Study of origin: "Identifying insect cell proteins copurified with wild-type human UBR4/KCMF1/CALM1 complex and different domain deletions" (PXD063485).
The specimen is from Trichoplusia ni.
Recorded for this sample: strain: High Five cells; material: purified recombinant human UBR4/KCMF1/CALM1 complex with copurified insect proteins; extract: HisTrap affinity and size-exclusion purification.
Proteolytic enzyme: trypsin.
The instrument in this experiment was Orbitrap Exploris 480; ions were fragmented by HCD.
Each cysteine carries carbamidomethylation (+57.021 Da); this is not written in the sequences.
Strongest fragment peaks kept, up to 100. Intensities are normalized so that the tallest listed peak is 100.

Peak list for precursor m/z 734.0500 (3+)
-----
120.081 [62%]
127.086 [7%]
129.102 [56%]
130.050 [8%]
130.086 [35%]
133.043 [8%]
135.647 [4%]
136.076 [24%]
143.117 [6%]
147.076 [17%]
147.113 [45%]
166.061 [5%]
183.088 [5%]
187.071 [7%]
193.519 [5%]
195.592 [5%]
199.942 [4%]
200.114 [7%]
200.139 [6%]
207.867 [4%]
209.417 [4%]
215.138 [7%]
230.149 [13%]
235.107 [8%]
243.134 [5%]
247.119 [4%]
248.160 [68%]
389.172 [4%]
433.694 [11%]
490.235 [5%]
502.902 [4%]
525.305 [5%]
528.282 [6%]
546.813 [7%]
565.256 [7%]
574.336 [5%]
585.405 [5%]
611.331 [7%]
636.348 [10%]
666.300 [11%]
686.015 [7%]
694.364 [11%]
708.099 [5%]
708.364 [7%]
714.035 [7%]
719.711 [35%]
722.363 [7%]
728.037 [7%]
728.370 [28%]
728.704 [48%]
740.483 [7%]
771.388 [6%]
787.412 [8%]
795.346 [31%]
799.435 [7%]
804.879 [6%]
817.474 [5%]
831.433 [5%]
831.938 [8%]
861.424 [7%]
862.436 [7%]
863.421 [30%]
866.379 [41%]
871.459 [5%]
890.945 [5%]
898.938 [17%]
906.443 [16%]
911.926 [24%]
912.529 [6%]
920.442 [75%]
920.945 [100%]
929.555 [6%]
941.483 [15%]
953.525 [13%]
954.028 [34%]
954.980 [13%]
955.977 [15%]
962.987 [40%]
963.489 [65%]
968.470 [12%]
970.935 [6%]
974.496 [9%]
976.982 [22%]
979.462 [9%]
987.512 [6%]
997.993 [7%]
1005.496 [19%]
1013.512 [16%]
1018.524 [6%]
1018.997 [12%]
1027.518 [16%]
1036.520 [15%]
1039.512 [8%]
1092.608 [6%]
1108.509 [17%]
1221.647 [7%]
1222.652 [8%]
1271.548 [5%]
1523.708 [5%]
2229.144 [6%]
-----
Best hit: (carb)-RMAYTEAIEYLRANNITK
Posterior probability: 70%
Ion assignments: 129.102 -> y1-18 | 130.086 -> y1-17 | 136.076 -> immonium Y | 147.113 -> y1 | 200.114 -> b1 | 215.138 -> int(IT) | 230.149 -> y2-18 | 235.107 -> int(AY) | 243.134 -> int(IE) | 248.160 -> y2 | 389.172 -> b6-18(2+) | 433.694 -> b7(2+) | 490.235 -> b8(2+) | 546.813 -> y9(2+) | 565.256 -> b4 | 611.331 -> y10(2+) | 666.300 -> b5 | 728.037 -> p-18(3+) | 728.370 -> p-17(3+) | 728.704 -> p-17(3+) M+1 | 795.346 -> b6 | 799.435 -> y7-17 | 863.421 -> b14(2+) | 866.379 -> b7 | 911.926 -> b15-17(2+) | 912.529 -> y8-17 | 920.442 -> b15(2+) | 920.945 -> b15(2+) M+1 | 929.555 -> y8 | 968.470 -> b16-17(2+) | 976.982 -> b16(2+) | 979.462 -> b8 | 1018.997 -> b17-17(2+) | 1027.518 -> b17(2+) | 1092.608 -> y9 | 1108.509 -> b9 | 1221.647 -> y10 | 1222.652 -> y10 M+1 | 1523.708 -> b12-17